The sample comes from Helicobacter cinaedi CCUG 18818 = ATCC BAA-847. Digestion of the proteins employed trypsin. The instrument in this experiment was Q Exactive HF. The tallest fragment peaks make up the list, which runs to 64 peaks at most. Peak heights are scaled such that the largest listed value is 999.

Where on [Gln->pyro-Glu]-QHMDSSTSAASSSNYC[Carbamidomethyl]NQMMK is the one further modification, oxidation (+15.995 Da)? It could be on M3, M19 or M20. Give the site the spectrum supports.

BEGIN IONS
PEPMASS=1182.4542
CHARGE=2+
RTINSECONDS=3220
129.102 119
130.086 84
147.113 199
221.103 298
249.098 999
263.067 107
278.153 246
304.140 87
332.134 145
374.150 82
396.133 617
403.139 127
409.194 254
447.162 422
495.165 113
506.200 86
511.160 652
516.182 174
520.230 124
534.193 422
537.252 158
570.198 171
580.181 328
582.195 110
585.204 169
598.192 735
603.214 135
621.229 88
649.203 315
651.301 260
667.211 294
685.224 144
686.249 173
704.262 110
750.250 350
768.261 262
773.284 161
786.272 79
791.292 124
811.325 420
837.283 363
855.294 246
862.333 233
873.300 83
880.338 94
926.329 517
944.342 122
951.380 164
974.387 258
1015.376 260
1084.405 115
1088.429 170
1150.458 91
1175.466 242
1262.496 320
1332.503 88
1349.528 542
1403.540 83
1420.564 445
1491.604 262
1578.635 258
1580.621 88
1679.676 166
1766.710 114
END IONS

Agreement with b3 at 396.133, b4 at 511.160 and b5 at 598.192 is found for M3 but not for M19. The ion evidence from b3 at 396.133, b4 at 511.160 and b5 at 598.192 matches a modified M3 and not a modification on M20. Modification site M3, peptide [Gln->pyro-Glu]-QHM[Oxidation]DSSTSAASSSNYC[Carbamidomethyl]NQMMK.

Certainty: 0.99
Fragment annotation: y1-18 (129.102), y1-17 (130.086), y1 (147.113), a2 (221.103), b2 (249.098), internal M[Oxidation]D (263.067), y2 (278.153), b3-64 (332.134), internal NQM (374.150), b3 (396.133), internal C[Carbamidomethyl]NQ (403.139), y3 (409.194), b4-64 (447.162), b4 (511.160), y4-17 (520.230), b5-64 (534.193), y4 (537.252), a5 (570.198), b5-18 (580.181), b5 (598.192), b6-64 (621.229), y5 (651.301), b6-18 (667.211), b6 (685.224), b7-18 (768.261), b7 (786.272), y6 (811.325), b8-18 (855.294), b8 (873.300), b9-64 (880.338), b9-18 (926.329), b9 (944.342), b10-64 (951.380), y7 (974.387), b10 (1015.376), b11-18 (1084.405), y8 (1088.429), precursor-64^2 (1150.458), y9 (1175.466), y10 (1262.496), y11-17 (1332.503), y11 (1349.528), y12-17 (1403.540), y12 (1420.564), y13 (1491.604), y14 (1578.635), y15 (1679.676), y16 (1766.710)